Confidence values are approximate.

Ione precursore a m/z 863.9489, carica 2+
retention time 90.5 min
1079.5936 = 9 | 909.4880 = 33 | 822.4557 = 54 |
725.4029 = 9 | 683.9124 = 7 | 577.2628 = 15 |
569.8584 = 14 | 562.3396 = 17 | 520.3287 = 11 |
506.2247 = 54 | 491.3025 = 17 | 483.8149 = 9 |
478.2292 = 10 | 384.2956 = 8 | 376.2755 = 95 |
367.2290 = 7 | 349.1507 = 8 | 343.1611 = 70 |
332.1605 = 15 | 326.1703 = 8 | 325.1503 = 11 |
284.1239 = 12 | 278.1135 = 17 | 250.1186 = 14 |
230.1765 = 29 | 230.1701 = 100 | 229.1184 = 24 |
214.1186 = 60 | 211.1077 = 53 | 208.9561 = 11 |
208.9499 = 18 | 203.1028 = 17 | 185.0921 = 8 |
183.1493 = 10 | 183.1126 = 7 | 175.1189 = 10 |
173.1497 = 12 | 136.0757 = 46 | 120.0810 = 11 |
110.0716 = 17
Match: [+42.0106]-SVNYAAGLSPYADK[+229.1629], 99%
Modified residues: acetylation on the N-terminus and a TMT 6/10/11-plex tag on K14
Molecular formula: C75[13C]4H120N17[15N]O25
Precursor mass error: +3.2 ppm
Bond coverage: 11 of 13
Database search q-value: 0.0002
Organism: Homo sapiens
Order taken from the database: S1-V2, G7-L8
Fragment annotation:
- imm(Y), 136.08
- int. SP, 185.09
- b2-H2O, 211.11
- int. VN, 214.12
- b2, 229.12
- intact tag, 230.17
- int. NY-CO, 250.12
- int. NY, 278.11
- b3-H2O, 325.15
- int. PYA, 332.16
- b3, 343.16
- int. NYA, 349.15
- y1, 376.28
- a4, 478.23
- y2, 491.30
- b4, 506.22
- y3, 562.34
- b5, 577.26
- y4, 725.40
- y5, 822.46
- y6, 909.49
- y8, 1079.59

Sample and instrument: This sample is of Homo sapiens origin. Conditions of this sample: run type: fraction series; material: cells; fraction: 2. Digestion enzyme: trypsin. Instrument: Q Exactive HF (fragmentation by HCD).